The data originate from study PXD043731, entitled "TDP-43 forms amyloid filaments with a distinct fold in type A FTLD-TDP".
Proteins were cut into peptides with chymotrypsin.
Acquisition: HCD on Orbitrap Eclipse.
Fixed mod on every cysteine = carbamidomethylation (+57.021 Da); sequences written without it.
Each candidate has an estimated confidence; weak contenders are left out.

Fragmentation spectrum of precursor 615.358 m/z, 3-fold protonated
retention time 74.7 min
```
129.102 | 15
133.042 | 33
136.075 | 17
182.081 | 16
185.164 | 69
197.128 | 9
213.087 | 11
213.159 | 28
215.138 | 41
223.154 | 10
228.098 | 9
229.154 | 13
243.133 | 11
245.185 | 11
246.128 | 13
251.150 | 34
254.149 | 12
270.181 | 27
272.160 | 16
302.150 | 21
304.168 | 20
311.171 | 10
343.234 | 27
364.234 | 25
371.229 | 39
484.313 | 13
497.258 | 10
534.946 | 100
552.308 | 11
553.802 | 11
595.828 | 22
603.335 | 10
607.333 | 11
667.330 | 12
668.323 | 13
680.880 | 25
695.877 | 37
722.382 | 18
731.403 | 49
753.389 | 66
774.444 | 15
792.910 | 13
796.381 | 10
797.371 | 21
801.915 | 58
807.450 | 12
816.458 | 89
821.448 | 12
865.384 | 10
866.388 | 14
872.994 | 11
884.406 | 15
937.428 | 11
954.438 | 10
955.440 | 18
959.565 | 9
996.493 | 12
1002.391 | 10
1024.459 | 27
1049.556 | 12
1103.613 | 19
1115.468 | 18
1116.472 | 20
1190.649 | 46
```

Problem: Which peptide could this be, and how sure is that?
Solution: VIGLTGISGSGKSSIAQRL
Conf.: 99%
Lower-ranked matches: none close

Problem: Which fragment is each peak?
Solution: a2 185.164 | b2 213.159 | internal GLT-H2O 254.149 | b3 270.181 | internal GLT 272.160 | b5 484.313 | y11^2 552.308 | y12^2 595.828 | y14^2 680.880 | y15^2 731.403 | y7 774.444 | y17-H2O^2 807.450 | y17^2 816.458 | y18^2 872.994 | y9 959.565 | y11 1103.613 | y12 1190.649

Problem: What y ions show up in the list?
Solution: y7, y9, y11, y12, y14, y15, y17 and y18.

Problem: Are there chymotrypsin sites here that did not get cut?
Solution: It contains 1, located after L4.

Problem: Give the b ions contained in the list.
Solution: b2, b3 and b5.

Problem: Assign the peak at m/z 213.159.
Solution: The ion b2 gives the peak at m/z 213.159; it corresponds to the first 2 residues (VI), charge 1+.